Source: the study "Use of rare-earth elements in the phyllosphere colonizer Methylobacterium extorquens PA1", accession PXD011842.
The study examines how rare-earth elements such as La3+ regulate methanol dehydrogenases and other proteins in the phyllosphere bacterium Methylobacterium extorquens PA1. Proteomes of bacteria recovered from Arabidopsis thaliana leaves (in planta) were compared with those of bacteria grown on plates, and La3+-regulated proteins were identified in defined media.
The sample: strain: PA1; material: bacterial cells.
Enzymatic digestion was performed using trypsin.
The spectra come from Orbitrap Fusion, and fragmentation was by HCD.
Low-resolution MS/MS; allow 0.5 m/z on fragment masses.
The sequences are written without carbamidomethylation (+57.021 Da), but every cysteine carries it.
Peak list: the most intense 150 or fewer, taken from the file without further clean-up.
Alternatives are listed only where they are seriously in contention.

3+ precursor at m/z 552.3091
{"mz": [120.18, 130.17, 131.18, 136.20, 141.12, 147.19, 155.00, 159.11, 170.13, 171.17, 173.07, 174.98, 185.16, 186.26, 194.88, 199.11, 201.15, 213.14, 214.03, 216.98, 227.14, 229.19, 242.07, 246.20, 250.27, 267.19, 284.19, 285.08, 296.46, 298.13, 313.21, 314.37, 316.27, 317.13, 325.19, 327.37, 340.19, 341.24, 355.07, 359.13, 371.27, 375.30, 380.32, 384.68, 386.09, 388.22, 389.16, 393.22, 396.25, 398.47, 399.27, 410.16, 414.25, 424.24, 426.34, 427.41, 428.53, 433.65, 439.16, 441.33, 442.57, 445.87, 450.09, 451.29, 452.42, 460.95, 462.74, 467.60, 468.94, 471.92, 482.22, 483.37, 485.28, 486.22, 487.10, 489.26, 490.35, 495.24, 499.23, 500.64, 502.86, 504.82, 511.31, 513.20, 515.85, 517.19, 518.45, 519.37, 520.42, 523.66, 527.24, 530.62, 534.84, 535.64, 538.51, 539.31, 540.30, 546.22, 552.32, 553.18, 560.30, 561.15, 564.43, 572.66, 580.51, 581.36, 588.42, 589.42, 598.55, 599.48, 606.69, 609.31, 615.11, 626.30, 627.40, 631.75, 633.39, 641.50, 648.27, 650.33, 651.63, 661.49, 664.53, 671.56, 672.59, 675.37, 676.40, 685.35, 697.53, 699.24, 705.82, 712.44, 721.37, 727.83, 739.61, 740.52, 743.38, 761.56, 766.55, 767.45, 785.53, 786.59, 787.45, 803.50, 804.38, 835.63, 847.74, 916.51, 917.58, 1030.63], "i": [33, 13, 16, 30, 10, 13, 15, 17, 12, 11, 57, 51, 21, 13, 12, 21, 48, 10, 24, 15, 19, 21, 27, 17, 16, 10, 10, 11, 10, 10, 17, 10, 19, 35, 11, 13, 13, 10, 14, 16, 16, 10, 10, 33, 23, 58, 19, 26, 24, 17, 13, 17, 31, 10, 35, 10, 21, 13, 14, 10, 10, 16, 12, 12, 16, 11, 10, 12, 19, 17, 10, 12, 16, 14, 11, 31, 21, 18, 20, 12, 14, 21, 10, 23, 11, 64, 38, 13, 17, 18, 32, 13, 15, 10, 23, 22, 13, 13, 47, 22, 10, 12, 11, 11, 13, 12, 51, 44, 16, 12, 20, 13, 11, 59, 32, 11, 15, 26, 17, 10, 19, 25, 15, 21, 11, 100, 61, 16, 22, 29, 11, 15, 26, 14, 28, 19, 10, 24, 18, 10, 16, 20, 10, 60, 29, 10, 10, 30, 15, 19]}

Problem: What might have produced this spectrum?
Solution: AEGGVVLILQSAEAAAR
Estimated confidence: 99%
Not ruled out: -

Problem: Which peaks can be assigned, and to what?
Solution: 174.98 y1; 246.20 y2; 317.13 y3; 388.22 y4; 517.19 y5; 588.42 y6; 675.37 y7; 803.50 y8; 916.51 y9; 201.15 b2; 414.25 b5; 513.20 b6; 626.30 b7; 173.07 a2; 389.16 y4 13C; 804.38 y8 13C; 917.58 y9 13C